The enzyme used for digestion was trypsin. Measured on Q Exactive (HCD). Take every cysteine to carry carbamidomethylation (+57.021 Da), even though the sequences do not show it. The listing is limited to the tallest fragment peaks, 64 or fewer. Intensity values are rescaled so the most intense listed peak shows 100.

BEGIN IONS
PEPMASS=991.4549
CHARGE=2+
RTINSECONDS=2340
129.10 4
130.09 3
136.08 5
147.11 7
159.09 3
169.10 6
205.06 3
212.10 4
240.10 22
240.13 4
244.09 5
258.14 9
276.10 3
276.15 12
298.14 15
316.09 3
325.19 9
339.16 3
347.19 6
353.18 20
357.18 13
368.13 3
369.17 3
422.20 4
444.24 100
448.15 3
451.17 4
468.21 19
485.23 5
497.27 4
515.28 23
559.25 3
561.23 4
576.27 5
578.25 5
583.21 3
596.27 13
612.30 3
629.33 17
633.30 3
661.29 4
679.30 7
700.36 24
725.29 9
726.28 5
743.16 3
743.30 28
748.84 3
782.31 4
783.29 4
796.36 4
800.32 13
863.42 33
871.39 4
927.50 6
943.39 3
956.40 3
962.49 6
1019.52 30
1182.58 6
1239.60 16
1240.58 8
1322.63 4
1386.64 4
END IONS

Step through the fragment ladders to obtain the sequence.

The neutral mass is 1980.895 Da for the 2+ precursor at m/z 991.4549.

y ladder from the C-terminus, baseline water + proton = 19.018:
y1 147.11: +128.09 = K
y2 276.15: +129.04 = E
y3 347.19: +71.04 = A
y4 444.24: +97.05 = P
y5 515.28: +71.04 = A
y6 629.33: +114.05 = N
y7 700.36: +71.03 = A
y8 863.42: +163.06 = Y
y9 962.49: +99.07 = V
y10 1019.52: +57.03 = G
y11 1182.58: +163.06 = Y
y12 1239.60: +57.02 = G
y13 1386.64: +147.04 = M(+15.99)
Step from the last y ion to MH+: 595.26 = an unread stretch

b ladder as read from the N-terminus, with a proton (1.007) as the base:
b(n) 240.10: +239.09 = an unread stretch
b(n) 353.18: +113.08 = L/I
b(n) 468.21: +115.03 = D
b(n) 596.27: +128.06 = Q
b(n) 743.30: +147.03 = M(+15.99)
b(n) 800.32: +57.02 = G

The steps fix [239.09 Da]LDQM(+15.99)GYGVYANAPAEK, where a mass stands for residues that they leave open. L is written for L/I.

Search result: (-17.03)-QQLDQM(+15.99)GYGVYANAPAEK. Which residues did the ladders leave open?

239.09: (-17.03)-QQ, 239.091 by calculation
The whole peptide comes to 1980.889 Da, against 1980.895 measured.

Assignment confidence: secure
Interpreted peaks: 129.10 = y(1)-18, 130.09 = y(1)-17, 136.08 = immonium Y, 147.11 = y(1), 169.10 = int. AP, 205.06 = int. M(+15.99)G, 212.10 = a(2), 240.10 = b(2), 240.13 = int. APA, 244.09 = int. DQ, 258.14 = y(2)-18, 276.10 = int. QM(+15.99), 276.15 = y(2), 298.14 = int. PAE, 325.19 = a(3), 347.19 = y(3), 353.18 = b(3), 357.18 = int. QLD, 368.13 = int. M(+15.99)GY, 369.17 = int. APAE, 444.24 = y(4), 468.21 = b(4), 485.23 = int. QLDQ, 497.27 = y(5)-18, 515.28 = y(5), 578.25 = b(5)-18, 596.27 = b(5), 612.30 = y(6)-17, 629.33 = y(6), 679.30 = b(6)-64, 700.36 = y(7), 725.29 = b(6)-18, 726.28 = b(6)-17, 743.30 = b(6), 748.84 = y(14)-18^2, 782.31 = b(7)-18, 783.29 = b(7)-17, 800.32 = b(7), 863.42 = y(8), 962.49 = y(9), 1019.52 = y(10), 1182.58 = y(11), 1239.60 = y(12), 1322.63 = y(13)-64, 1386.64 = y(13)